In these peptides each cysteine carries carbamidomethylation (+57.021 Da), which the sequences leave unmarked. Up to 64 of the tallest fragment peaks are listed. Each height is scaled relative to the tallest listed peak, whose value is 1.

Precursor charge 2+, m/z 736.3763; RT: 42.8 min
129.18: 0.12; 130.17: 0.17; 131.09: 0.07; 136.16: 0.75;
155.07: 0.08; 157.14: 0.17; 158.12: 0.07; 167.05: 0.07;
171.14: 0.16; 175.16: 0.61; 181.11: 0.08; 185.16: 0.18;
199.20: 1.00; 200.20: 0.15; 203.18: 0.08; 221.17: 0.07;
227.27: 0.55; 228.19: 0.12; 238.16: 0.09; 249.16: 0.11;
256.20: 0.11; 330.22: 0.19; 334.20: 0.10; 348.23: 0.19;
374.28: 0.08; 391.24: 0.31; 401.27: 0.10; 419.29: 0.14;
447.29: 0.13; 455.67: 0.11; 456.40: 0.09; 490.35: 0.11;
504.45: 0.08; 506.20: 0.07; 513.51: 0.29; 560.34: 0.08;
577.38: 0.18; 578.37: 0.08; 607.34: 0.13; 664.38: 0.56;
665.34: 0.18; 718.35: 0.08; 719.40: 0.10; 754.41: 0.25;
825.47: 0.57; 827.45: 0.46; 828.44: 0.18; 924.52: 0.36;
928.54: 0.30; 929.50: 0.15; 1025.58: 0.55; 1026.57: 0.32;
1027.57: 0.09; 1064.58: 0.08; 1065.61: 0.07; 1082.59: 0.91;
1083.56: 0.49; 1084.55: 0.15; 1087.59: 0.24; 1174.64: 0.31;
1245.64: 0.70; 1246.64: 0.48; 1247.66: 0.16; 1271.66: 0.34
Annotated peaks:
m/z 175.16: y1
m/z 391.24: y3
m/z 490.35: y4
m/z 577.38: y5
m/z 664.38: y6
m/z 827.45: y7
m/z 928.54: y8
m/z 1025.58: y9
m/z 513.51: y9++
m/z 1082.59: y10
m/z 1245.64: y11
m/z 227.27: b2
m/z 447.29: b4
m/z 157.14: y1-H2O
m/z 374.28: y3-NH3
m/z 560.34: y5-NH3
m/z 504.45: y9-H2O++
m/z 1064.58: y10-H2O
m/z 199.20: a2
m/z 419.29: a4
m/z 136.16: Imm-Y
m/z 578.37: y5 isotope
m/z 665.34: y6 isotope
m/z 828.44: y7 isotope
m/z 929.50: y8 isotope
m/z 1026.57: y9 isotope
m/z 1083.56: y10 isotope
m/z 1246.64: y11 isotope
Rank 1: ILYGPTYSSVTDR
Estimated probability: 0.99
Also possible: none
Mods: none
Elemental formula: C66H102N16O22
Calculated monoisotopic mass: 1470.7355 Da
Mass error: +1.8 ppm
Share of listed intensity explained: 65%
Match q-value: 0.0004
Observed mass: 1470.738 Da
Residues the ladder does not order: T11-D12

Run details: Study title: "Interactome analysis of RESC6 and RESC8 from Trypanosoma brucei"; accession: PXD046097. Taxon: Trypanosoma brucei. Digestion of the proteins employed trypsin. Instrument and fragmentation method: Orbitrap Fusion Lumos, HCD. Fragments were measured at unit resolution, so match them within 0.5 m/z.